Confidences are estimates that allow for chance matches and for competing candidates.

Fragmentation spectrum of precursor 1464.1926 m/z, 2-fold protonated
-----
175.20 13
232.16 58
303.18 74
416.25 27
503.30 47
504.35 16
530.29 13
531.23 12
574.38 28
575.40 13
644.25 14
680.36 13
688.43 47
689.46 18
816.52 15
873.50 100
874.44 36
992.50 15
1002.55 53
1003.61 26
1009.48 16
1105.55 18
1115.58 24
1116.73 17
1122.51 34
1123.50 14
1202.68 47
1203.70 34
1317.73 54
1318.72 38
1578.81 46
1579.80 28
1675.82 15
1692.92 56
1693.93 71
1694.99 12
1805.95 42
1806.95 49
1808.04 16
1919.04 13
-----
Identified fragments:
mz,ion
175.20,y1 +R
232.16,y2 +G
303.18,y3 +A
416.25,y4 +I
503.30,y5 +S
574.38,y6 +A
688.43,y7 +N
816.52,y8 +Q
873.50,y9 +G
1002.55,y10 +E
1115.58,y11 +L
1202.68,y12 +S
1317.73,y13 +D
1578.81,y15 +NF
1692.92,y16 +N
1805.95,y17 +I
1919.04,y18 +I
680.36,b6
1009.48,b9 +SQN
1122.51,b10 +I
1675.82,y16-NH3
992.50,b9-NH3
1105.55,b10-NH3
504.35,y5 iso1
575.40,y6 iso1
689.46,y7 iso1
874.44,y9 iso1
1003.61,y10 iso1
1116.73,y11 iso1
1123.50,b10 iso1
1203.70,y12 iso1
1318.72,y13 iso1
1579.80,y15 iso1
1693.93,y16 iso1
1806.95,y17 iso1
Best hit: YDVTNSSQNIINNFDSLEGQNASIAGR (near certain, 99%)
Theoretical neutral mass: 2926.3693 Da; Precursor mass error: +0.5 ppm; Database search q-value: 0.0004; Protein: Lysine--tRNA ligase (lysS, B8I5W4); Position in protein: 43-69

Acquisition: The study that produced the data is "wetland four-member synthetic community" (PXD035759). Sample conditions: organism: Ruminiclostridium cellulolyticum + Desulfovibrio vulgaris + Methanospirillum hungatei + Methanosaeta concilii; strain: H10 + Hildenborough + JF-1 + GP6; material: cells (quad-culture cell pellet); medium: modified VM medium with 10 g/L cellulose. Proteolysis was carried out with trypsin. Setup: LTQ Orbitrap Elite, HCD. Fragments were measured at unit resolution, so match them within 0.5 m/z.